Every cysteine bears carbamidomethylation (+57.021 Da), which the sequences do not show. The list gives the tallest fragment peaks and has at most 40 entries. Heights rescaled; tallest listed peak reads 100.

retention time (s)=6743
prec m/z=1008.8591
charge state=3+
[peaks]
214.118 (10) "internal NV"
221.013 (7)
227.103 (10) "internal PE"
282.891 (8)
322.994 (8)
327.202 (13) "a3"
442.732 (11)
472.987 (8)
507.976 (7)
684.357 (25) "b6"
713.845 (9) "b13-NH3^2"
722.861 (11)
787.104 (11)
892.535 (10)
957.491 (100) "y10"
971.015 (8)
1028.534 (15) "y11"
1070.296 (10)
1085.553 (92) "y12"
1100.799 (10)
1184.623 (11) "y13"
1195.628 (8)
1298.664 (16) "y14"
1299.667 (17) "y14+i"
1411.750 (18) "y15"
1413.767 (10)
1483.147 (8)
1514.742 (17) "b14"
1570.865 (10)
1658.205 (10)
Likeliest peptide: KPESELPTSNFNVAVLNVGAPAAGMNAAVR, probability 0.90
PTMs: none
Formula: C131H214N38O42S
Mass error: +1.9 ppm
Share of listed intensity explained: 69%
Bond coverage: 8 of 29
Measured neutral mass: 3023.555 Da

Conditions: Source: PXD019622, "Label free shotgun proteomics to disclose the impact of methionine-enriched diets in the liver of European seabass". This one is from Dicentrarchus labrax. Conditions of this sample: material: liver; time: 85 days of feeding. The proteins underwent trypsin digestion. Instrument | Q Exactive.